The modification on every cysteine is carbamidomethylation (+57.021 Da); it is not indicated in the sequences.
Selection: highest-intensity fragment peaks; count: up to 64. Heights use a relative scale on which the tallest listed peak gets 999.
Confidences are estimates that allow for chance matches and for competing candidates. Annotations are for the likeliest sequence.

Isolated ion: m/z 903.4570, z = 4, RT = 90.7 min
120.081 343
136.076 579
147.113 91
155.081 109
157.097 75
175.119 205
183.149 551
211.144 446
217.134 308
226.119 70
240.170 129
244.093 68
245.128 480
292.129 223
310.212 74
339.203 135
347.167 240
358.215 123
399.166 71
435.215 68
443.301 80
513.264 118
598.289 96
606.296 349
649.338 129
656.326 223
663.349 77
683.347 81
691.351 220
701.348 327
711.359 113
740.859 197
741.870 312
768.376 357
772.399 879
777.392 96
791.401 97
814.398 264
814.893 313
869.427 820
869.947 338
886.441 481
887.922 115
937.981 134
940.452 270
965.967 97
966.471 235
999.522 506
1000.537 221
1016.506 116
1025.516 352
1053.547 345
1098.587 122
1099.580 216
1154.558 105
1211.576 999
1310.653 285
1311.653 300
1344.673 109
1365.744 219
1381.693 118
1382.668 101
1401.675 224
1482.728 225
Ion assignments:
175.119	y1
347.167	y3
711.359	y6
768.376	y7
869.427	y8
435.215	y8++
1025.516	y10
513.264	y10++
1154.558	y11
1310.653	y13
1482.728	y15
741.870	y15++
791.401	y16++
245.128	b2
358.215	b3
701.348	b6
1211.576	b10
606.296	b10++
1381.693	b12
691.351	b12++
814.398	b14++
887.922	b15++
965.967	b17++
683.347	b6-H2O
217.134	a2
157.097	int. VG
183.149	int. PI-CO
211.144	int. PI
226.119	int. PQ
244.093	int. GEG
339.203	int. PQL
120.081	imm. F
814.893	b14++ isotope
1311.653	y13 isotope
Call: FPIIDDREPQLGMDFVGVVTAVGEGVTGHQVGDR
Estimated confidence: 99%
Other contenders: none
Modified residues: none
Molecular formula: C158H248N44O51S
Theoretical neutral mass: 3609.7886 Da
Matched intensity: 58%
Cleavages seen: 18 of 33
Protein match: Mycocerosate synthase (mas, A0ABD4Q2W2)
Taxon: Mycobacterium tuberculosis
Neutral mass: 3609.799 Da

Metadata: Organism: Mycobacterium tuberculosis TBR27. Sample details: material: inner membrane domain fraction; medium: Middlebrook 7H9 with OADC. Digestion: trypsin. The instrument in this experiment was Q Exactive.